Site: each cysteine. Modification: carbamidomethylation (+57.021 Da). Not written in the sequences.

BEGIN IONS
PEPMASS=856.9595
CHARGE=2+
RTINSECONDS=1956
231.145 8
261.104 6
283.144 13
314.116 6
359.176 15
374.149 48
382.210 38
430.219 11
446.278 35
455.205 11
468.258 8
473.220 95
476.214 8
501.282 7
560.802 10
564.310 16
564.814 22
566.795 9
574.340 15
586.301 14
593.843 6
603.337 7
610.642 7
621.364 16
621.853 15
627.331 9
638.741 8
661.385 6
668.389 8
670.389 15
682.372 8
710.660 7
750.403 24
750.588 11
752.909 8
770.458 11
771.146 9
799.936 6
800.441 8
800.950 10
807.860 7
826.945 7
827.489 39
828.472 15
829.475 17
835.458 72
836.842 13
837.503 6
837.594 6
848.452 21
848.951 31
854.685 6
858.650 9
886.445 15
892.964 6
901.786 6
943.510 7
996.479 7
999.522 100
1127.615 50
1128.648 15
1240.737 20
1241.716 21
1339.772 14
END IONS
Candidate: (+43.01)-AVCVLKGDGPVQGTIR (85%)
Mods: carbamylation on the N-terminus
Molecular formula: C72H125N23O23S
Calculated monoisotopic mass: 1711.9039 Da
Explained intensity: 55%
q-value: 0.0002
From protein: Superoxide dismutase [Cu-Zn] (SOD1, P09670)
Position in protein: 5-20
Organism: Ovis aries
Observed mass: 1711.904 Da
Residues whose order the peaks leave open: G7-D8, P10-Q12, G13-R16
Fragment assignments:
359.176,int VCV
374.149,b_3
382.210,int GPVQ
446.278,y_4
455.205,b_4-18
473.220,b_4
501.282,int CVLK
564.310,y_11^2
564.814,y_11^2 iso1
586.301,b_5
661.385,y_13-18^2
670.389,y_13^2
750.403,y_14^2
770.458,y_7
799.936,y_15^2
800.441,y_15^2 iso1
848.452,precursor-17^2
848.951,precursor-17^2 iso1
886.445,b_8
999.522,y_10
1127.615,y_11
1339.772,y_13

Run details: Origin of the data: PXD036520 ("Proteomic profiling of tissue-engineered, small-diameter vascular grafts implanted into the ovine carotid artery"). The sample derives from Ovis aries. Enzyme: trypsin. The instrument used was timsTOF Pro.